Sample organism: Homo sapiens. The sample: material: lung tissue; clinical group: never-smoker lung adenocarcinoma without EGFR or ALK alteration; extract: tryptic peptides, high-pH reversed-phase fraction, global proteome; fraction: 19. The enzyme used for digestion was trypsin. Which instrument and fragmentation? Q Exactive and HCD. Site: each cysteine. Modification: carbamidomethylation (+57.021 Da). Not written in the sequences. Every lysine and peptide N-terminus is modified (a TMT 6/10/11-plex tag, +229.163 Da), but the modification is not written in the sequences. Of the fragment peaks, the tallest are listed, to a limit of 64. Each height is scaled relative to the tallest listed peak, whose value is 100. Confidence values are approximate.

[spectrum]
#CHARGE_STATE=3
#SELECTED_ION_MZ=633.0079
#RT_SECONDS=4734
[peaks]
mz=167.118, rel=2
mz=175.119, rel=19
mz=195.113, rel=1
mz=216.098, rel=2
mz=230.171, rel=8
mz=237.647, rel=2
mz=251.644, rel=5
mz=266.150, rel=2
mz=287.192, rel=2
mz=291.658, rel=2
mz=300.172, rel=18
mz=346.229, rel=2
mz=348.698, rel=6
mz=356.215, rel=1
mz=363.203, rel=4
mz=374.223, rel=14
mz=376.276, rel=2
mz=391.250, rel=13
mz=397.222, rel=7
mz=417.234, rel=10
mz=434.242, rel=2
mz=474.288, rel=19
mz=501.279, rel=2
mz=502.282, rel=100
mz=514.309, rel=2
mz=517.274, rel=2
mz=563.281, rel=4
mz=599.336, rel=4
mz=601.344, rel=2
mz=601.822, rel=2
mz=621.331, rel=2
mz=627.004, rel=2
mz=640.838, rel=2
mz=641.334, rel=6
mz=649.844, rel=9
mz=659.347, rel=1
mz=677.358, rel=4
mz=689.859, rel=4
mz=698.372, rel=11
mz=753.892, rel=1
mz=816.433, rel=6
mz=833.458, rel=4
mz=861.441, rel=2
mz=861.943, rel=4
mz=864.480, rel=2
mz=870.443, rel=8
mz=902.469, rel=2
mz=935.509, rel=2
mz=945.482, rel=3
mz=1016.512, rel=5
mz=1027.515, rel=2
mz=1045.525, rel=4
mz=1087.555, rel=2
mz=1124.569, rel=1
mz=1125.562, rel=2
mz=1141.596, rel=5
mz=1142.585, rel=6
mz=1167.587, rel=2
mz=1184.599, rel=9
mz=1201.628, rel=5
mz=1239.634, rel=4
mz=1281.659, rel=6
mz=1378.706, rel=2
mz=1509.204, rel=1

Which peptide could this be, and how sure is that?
{"GSQPPPAAESQSSLRR": "secure, 99%"}

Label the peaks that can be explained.
ion	m/z
b3	502.28
a3	474.29
y1	175.12
b2	374.22
y13++	698.37
y7++	417.23
y12++	649.84
y11-NH3	1184.60
cleaved tag	230.17
y12-NH3++	641.33
y7-NH3	816.43
y12-NH3	1281.66
y9-NH3	1016.51
y11	1201.63
b4	599.34
internal PPPA	363.20
y7	833.46
internal PPPAAE	563.28
y13-NH3++	689.86
y8-NH3	945.48
a2	346.23
internal PPPAA	434.24
internal SQ	216.10
b7	864.48
precursor-H2O+++	627.00
internal PP-CO	167.12
y10-NH3	1087.56
y13-NH3	1378.71
b1	287.19
y4-NH3	514.31
internal PPA	266.15
y5-NH3	601.34
y9++	517.27
b8	935.51
y12-H2O++	640.84
y14-NH3++	753.89
b2-H2O	356.22
internal PP	195.11

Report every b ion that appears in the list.
b1, b2, b3, b4, b7 and b8.

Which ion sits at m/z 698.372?
m/z 698.372 is due to y13++, that is, the last 13 residues (PPPAAESQSSLRR), charge 2+.

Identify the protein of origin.
Band 4.1-like protein 2 (EPB41L2, O43491), residues 46 to 61.